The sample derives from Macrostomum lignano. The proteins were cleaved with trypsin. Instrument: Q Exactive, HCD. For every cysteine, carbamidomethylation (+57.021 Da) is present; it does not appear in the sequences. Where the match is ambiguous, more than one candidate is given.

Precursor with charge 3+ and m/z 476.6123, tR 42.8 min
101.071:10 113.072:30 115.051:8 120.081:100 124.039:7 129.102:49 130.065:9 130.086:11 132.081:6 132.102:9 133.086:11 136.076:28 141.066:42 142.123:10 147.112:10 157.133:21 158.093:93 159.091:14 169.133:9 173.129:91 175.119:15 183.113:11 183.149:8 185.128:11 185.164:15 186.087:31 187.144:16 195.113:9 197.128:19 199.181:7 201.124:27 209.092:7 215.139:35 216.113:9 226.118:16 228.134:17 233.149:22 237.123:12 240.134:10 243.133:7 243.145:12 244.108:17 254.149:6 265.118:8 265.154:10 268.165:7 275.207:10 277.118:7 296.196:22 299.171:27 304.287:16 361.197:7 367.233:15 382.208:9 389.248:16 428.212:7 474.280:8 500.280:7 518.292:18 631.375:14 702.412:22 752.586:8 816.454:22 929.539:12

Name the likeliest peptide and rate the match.
NALTVLNALENKK (almost certain, 99%)

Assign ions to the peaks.
mz,ion
129.102,y1-H2O
130.086,y1-NH3
147.112,y1
158.093,a2
186.087,b2
275.207,y2
299.171,b3
382.208,b4-H2O
389.248,y3
428.212,int NALE
500.280,y4-H2O
518.292,y4
631.375,y5
702.412,y6
816.454,y7
929.539,y8

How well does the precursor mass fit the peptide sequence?
The mass error is +0.5 ppm, as the calculated m/z is 476.6121.